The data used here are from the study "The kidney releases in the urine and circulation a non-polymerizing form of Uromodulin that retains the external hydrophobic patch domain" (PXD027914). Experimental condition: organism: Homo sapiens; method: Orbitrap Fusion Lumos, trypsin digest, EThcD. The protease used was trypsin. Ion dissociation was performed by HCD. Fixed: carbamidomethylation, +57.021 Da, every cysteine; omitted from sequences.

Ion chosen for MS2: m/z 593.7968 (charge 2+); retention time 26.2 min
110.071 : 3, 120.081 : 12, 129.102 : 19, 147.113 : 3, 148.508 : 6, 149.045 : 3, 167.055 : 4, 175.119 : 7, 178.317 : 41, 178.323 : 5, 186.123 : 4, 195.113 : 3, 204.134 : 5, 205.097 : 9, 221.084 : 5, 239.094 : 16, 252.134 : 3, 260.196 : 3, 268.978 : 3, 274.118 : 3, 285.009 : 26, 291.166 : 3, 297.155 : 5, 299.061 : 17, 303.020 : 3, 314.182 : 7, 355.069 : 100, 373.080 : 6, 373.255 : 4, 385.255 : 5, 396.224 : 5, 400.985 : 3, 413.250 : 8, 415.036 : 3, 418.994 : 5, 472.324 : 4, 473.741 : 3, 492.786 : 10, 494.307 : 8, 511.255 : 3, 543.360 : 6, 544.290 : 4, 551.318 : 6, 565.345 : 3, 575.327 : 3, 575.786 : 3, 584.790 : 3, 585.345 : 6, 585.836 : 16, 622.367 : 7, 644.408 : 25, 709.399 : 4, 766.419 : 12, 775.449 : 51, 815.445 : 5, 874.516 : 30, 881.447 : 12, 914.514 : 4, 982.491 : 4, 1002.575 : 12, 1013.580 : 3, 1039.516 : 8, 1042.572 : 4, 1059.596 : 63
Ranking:
#1 FGTDGSGAPHLK [0.90]
Molecular formula: C52H79N15O17 | Error: +1.0 ppm | Residues whose order the peaks leave open: P9-H10
Annotated peaks: imm. H = 110.071, imm. F = 120.081, y1-H2O+ = 129.102, y1+ = 147.113, b2+ = 205.097, y2+ = 260.196, y4+ = 494.307, y11-H2O++ = 511.255, y5+ = 565.345, precursor-H2O++ = 584.790, y6+ = 622.367, y7+ = 709.399, y8+ = 766.419, y9+ = 881.447, y10+ = 982.491, y11+ = 1039.516
Probably co-isolated: KGQVMTAVVVR/2 at m/z 594.35, with y1+ = 175.119, b2+ = 186.123, b3+ = 314.182, y3+ = 373.255, b4+ = 413.250, y4+ = 472.324, y5+ = 543.360, b5+ = 544.290, y6+ = 644.408, y7+ = 775.449, b8+ = 815.445, y8+ = 874.516, b9+ = 914.514, y9+ = 1002.575, b10+ = 1013.580, y10+ = 1059.596